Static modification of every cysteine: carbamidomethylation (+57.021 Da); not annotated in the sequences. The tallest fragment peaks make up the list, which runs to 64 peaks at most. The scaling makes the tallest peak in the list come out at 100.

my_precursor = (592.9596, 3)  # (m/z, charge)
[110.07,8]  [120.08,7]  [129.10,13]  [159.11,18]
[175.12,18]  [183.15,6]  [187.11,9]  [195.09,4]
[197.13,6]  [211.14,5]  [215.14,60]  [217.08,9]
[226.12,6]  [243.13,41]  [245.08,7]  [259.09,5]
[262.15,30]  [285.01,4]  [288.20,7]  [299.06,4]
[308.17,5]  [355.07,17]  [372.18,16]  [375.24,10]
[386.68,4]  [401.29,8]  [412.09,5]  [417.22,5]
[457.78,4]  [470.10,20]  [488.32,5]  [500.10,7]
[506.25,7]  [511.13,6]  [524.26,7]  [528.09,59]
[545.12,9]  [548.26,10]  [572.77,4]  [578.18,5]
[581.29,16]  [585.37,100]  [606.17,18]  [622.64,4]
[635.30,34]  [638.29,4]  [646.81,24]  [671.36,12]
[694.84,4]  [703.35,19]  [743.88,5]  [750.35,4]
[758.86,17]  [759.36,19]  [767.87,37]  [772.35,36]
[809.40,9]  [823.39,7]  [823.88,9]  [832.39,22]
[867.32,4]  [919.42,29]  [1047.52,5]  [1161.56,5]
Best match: LEELMNKFHSMNQR (prob. 0.99)
Formula: C75H121N23O23S2; Mass error: +6.9 ppm; Bonds covered: 12 of 13; Protein match: Epidermal growth factor receptor kinase substrate 8-like protein 2 (EPS8L2, Q9H6S3); Position in protein: 697-710; Residues the ladder does not order: N12-Q13
Fragment assignments: a2 at 215.14, b2 at 243.13, y12(2+) at 767.87, y6 at 772.35, y5 at 635.30, y7 at 919.42, y10(2+) at 646.81, y13(2+) at 832.39, y12-18(2+)+i at 759.36, y11(2+) at 703.35, y1 at 175.12, y12-18(2+) at 758.86, b3 at 372.18, y9(2+) at 581.29, y4 at 548.26, y13-17(2+) at 823.88, imm. H at 110.07, imm. F at 120.08, y13-18(2+) at 823.39, y8(2+) at 524.26, y3 at 417.22, y8 at 1047.52, y9 at 1161.56, internal-EE at 259.09, y6(2+) at 386.68, y9-17(2+) at 572.77, y10-17(2+) at 638.29, y11-17(2+) at 694.84

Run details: The biological source of the sample is Homo sapiens. Ion dissociation was performed by HCD.